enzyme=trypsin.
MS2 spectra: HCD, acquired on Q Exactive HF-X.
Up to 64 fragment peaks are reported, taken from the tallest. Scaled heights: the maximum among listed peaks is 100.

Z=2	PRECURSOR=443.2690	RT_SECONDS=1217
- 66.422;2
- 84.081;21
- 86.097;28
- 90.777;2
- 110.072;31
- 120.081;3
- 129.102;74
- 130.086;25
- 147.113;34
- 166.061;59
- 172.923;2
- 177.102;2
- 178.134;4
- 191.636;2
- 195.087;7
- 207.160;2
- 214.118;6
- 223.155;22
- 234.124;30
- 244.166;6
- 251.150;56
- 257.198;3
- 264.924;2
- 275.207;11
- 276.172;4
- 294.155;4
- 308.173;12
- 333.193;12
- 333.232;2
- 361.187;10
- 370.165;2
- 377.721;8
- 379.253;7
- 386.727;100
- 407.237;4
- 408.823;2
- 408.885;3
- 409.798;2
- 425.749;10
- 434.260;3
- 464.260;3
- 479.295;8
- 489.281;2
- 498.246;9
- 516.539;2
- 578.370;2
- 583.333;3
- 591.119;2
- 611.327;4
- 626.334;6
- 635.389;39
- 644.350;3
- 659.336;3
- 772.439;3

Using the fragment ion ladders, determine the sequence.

The neutral mass of the precursor (m/z 443.2690, 2+) is 884.523 Da.

y-ion series, C-terminus onward, starting at 19.018 (water plus a proton):
y1 147.113: +128.095 = K
y2 275.207: +128.094 = K
y4 479.295: +204.088 = perhaps F + G (order unknown)
y5 578.370: +99.075 = V
y6 635.389: +57.019 = G
y7 772.439: +137.050 = H
Last y ion to whole peptide (MH+): 113.09 = L/I

Starting from a proton (1.007), the b series reads from the N-terminus:
b2 251.150: +250.143 = perhaps H + L/I (order unknown)
b3 308.173: +57.023 = G
b4 407.237: +99.064 = V
b5 464.260: +57.023 = G
b6 611.327: +147.067 = F
Mass difference, last b ion to MH+ minus H2O: 256.19 = a gap consistent with K + K

We match the spectrum to IHGVGFKK, calculated mass 884.523 Da. The masses do not tell L from I, so that choice is not read from the ladders.

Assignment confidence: 0.99
Matched peaks: 84.081: Imm-K-NH3, 86.097: Imm-L/I, 110.072: Imm-H, 120.081: Imm-F, 129.102: y1-H2O, 130.086: y1-NH3, 147.113: y1, 195.087: int HG, 214.118: int GVG, 223.155: a2, 251.150: b2, 257.198: y2-H2O, 275.207: y2, 276.172: int FK, 294.155: int HGV, 308.173: b3, 333.193: int GFK, 361.187: int GVGF, 386.727: y7²⁺, 407.237: b4, 434.260: p-H2O²⁺, 464.260: b5, 479.295: y4, 578.370: y5, 583.333: a6, 611.327: b6, 635.389: y6, 772.439: y7